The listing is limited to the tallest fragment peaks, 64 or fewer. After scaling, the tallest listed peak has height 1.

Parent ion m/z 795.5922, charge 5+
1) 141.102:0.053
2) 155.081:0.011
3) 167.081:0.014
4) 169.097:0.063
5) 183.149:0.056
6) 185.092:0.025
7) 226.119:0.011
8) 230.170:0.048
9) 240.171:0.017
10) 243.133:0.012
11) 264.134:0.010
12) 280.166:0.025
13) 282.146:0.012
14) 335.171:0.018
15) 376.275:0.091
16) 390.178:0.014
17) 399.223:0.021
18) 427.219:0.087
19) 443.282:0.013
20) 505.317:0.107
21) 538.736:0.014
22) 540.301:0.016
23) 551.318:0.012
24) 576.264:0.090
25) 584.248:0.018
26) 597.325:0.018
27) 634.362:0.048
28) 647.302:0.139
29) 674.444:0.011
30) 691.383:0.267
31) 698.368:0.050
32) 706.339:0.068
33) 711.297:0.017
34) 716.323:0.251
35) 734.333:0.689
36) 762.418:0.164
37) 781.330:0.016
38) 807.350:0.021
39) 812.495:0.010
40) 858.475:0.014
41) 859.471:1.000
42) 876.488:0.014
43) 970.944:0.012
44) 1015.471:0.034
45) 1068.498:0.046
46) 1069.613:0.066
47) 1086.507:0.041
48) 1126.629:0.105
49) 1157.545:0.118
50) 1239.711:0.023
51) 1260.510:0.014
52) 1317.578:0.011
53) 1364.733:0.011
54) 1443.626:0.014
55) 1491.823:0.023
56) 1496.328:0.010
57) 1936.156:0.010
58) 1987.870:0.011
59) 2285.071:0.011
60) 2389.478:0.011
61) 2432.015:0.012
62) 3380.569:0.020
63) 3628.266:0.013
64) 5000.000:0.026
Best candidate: (+229.16)-C(+57.02)GEASPPSAAC(+57.02)GS(+79.97)PASQLVATPSLELGPIPAGEEK(+229.16) [0.55]; (+229.16)-C(+57.02)GEASPPSAAC(+57.02)GSPASQLVAT(+79.97)PSLELGPIPAGEEK(+229.16) [0.30]; (+229.16)-C(+57.02)GEASPPSAAC(+57.02)GSPASQLVATPS(+79.97)LELGPIPAGEEK(+229.16) [0.05]; (+229.16)-C(+57.02)GEASPPSAAC(+57.02)GSPAS(+79.97)QLVATPSLELGPIPAGEEK(+229.16) [0.05]
Positional isomers that this scan does not fully resolve.
Protein: Microtubule-associated protein 1S (MAP1S, Q66K74); Location: 588-622; Species: Homo sapiens
Peak assignments, assuming the first:
1) 141.102:0.053 <PA-CO internal>
2) 155.081:0.011 <GP internal>
3) 167.081:0.014 <SP-H2O internal>
4) 169.097:0.063 <PA internal>
5) 183.149:0.056 <?>
6) 185.092:0.025 <SP internal>
7) 226.119:0.011 <PAG internal>
8) 230.170:0.048 <whole tag>
9) 240.171:0.017 <?>
10) 243.133:0.012 <LE internal>
11) 264.134:0.010 <SPP-H2O internal>
12) 280.166:0.025 <?>
13) 282.146:0.012 <SPP internal>
14) 335.171:0.018 <?>
15) 376.275:0.091 <y1>
16) 390.178:0.014 <?>
17) 399.223:0.021 <TPSL internal>
18) 427.219:0.087 <PSLE internal>
19) 443.282:0.013 <?>
20) 505.317:0.107 <y2>
21) 538.736:0.014 <?>
22) 540.301:0.016 <PSLEL internal>
23) 551.318:0.012 <?>
24) 576.264:0.090 <b3>
25) 584.248:0.018 <PPSAAC(+57.02) internal>
26) 597.325:0.018 <PSLELG internal>
27) 634.362:0.048 <y3>
28) 647.302:0.139 <b4>
29) 674.444:0.011 <?>
30) 691.383:0.267 <y4>
31) 698.368:0.050 <?>
32) 706.339:0.068 <a5>
33) 711.297:0.017 <?>
34) 716.323:0.251 <b5-H2O>
35) 734.333:0.689 <b5>
36) 762.418:0.164 <y5>
37) 781.330:0.016 <?>
38) 807.350:0.021 <?>
39) 812.495:0.010 <?>
40) 858.475:0.014 <?>
41) 859.471:1.000 <y6>
42) 876.488:0.014 <?>
43) 970.944:0.012 <?>
44) 1015.471:0.034 <b8>
45) 1068.498:0.046 <b9-H2O>
46) 1069.613:0.066 <y8>
47) 1086.507:0.041 <b9>
48) 1126.629:0.105 <y9>
49) 1157.545:0.118 <b10>
50) 1239.711:0.023 <y10>
51) 1260.510:0.014 <?>
52) 1317.578:0.011 <b11>
53) 1364.733:0.011 <?>
54) 1443.626:0.014 <b13-H3PO4>
55) 1491.823:0.023 <?>
56) 1496.328:0.010 <?>
57) 1936.156:0.010 <?>
58) 1987.870:0.011 <?>
59) 2285.071:0.011 <?>
60) 2389.478:0.011 <?>
61) 2432.015:0.012 <?>
62) 3380.569:0.020 <?>
63) 3628.266:0.013 <?>
64) 5000.000:0.026 <?>

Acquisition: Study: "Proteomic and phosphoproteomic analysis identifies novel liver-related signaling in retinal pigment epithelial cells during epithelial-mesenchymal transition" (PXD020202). Species of origin: Homo sapiens. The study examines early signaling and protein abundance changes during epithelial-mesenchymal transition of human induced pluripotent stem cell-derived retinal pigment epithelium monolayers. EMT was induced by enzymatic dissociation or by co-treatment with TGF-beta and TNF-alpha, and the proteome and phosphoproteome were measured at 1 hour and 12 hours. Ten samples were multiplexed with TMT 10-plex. Experimental condition: strain: hiPSC-derived retinal pigment epithelium (from IMR-90 fibroblast iPSCs); material: cells. enzyme=trypsin. Measured on Q Exactive. The peak lists were processed by MaxQuant, which moves fragments of known charge to their 1+ m/z.